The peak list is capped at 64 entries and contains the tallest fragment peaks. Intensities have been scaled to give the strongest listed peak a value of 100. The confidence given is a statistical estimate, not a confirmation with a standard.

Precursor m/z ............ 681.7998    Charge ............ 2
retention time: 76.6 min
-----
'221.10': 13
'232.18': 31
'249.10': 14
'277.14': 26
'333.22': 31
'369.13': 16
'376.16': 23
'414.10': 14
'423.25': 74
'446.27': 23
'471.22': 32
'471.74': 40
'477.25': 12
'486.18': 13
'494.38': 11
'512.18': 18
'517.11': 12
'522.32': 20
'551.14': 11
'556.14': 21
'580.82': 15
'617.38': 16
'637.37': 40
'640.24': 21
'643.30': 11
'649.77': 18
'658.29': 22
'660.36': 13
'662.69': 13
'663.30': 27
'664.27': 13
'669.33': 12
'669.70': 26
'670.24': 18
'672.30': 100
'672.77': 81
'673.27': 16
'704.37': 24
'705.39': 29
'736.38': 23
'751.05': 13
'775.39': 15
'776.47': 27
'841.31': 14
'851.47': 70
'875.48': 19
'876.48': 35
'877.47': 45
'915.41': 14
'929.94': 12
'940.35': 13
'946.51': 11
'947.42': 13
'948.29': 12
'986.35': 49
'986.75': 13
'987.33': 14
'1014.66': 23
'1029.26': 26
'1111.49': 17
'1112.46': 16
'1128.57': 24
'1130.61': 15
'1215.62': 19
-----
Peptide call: M[+15.9949]SNYDVDVFTR (secure)
Molecular formula: C58H87N15O21S
Mass error: -5.2 ppm
Bonds covered: 8 of 10
From protein: Alanine--tRNA ligase (AB1Y20_018732, A0AB34JSZ8)
Neutral mass: 1361.585 Da
Labelled peaks:
ion	m/z
y3	423.25
b4	512.18
y4	522.32
y5	637.37
prec-H2O^2	672.77
y6	736.38
b7	841.31
y7	851.47
b8	940.35
y8	1014.66
y9	1128.57
y10	1215.62

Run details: In terms of species, the sample is from Prymnesium parvum. The sample was digested using trypsin. Precursors were fragmented using CID; instrument: Orbitrap Fusion. Fragment m/z values are accurate only to about 0.5.